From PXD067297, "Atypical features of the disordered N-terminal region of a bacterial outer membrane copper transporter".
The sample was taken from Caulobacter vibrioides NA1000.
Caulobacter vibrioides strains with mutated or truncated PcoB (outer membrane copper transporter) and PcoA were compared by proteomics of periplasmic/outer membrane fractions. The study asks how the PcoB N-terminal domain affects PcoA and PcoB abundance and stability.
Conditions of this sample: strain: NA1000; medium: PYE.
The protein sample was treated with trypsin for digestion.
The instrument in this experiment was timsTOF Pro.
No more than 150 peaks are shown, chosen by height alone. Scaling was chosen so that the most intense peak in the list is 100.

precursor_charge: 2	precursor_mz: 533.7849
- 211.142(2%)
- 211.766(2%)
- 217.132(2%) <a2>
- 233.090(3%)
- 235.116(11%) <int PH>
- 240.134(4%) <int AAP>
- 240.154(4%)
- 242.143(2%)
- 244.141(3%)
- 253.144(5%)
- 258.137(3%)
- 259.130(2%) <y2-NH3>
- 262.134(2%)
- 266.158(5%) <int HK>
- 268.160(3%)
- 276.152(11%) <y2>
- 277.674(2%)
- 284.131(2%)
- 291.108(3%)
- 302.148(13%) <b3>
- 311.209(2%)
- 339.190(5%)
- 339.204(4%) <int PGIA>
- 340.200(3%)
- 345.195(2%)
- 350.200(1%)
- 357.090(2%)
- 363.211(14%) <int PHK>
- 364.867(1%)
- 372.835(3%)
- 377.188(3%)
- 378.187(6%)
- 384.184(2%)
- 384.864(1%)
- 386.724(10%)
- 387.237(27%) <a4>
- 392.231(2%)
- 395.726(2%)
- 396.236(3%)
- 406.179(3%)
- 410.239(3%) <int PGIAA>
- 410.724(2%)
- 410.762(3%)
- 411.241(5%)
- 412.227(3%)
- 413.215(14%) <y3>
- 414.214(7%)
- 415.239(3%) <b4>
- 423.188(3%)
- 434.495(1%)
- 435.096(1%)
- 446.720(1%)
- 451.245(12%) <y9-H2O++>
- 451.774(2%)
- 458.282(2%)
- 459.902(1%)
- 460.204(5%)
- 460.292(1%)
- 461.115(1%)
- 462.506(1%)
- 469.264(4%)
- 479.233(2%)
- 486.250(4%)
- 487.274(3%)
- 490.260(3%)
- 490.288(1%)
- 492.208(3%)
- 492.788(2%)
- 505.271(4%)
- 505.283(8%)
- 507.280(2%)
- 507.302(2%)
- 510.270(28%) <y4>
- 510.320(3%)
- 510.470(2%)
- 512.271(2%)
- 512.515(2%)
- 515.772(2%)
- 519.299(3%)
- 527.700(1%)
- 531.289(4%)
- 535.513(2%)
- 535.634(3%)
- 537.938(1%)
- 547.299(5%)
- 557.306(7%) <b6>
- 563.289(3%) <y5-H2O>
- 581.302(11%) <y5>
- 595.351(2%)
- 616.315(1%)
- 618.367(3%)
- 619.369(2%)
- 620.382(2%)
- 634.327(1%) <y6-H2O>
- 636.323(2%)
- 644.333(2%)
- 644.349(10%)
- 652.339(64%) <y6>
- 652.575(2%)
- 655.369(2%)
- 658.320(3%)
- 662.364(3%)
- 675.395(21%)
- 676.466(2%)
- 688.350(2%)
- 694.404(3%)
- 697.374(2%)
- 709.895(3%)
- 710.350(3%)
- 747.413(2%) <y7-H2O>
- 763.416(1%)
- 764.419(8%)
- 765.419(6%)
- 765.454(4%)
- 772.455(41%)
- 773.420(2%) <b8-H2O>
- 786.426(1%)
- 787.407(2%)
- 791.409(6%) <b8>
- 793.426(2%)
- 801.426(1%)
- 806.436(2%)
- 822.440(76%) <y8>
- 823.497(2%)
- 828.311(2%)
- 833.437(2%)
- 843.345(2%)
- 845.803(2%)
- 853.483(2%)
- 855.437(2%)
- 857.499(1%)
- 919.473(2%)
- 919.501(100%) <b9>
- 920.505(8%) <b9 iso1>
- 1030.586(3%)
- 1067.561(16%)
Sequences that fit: {"FPGIAAPHKE": "99%"}
PTMs: none
Formula: C50H75N13O13
Monoisotopic mass: 1065.5607 Da
Precursor error: -5.1 ppm
Share of listed intensity explained: 54%
Bond coverage: 8 of 9
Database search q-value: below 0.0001
Specificity: one end was not made by the enzyme